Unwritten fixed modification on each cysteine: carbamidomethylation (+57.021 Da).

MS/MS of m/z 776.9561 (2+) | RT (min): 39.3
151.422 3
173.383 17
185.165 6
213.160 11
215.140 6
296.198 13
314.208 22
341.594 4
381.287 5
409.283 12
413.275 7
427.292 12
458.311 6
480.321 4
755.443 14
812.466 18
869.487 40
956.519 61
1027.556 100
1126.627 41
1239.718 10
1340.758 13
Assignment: IVTLVASGGPAEIGLR
Estimated confidence: high
Other contenders: none
Mass error: -0.5 ppm
Share of listed intensity explained: 92%
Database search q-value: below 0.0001
Organism: Ferrimicrobium acidiphilum
Order taken from the database: I1-V2, P10-E12, I13-R16
Assignments:
151.422 3 n/a
173.383 17 n/a
185.165 6 a(2)
213.160 11 b(2)
215.140 6 internal-TL
296.198 13 b(3)-H2O
314.208 22 b(3)
341.594 4 n/a
381.287 5 n/a
409.283 12 b(4)-H2O
413.275 7 internal-VTLV
427.292 12 b(4)
458.311 6 y(4)
480.321 4 n/a
755.443 14 y(7)
812.466 18 y(8)
869.487 40 y(9)
956.519 61 y(10)
1027.556 100 y(11)
1126.627 41 y(12)
1239.718 10 y(13)
1340.758 13 y(14)

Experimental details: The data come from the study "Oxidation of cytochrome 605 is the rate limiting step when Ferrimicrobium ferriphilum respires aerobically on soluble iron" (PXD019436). Sample from Ferrimicrobium acidiphilum DSM 19497. Sample conditions: strain: DSM 19497; material: cells. Proteins were digested with trypsin. MS2 spectra: HCD, acquired on Orbitrap Fusion.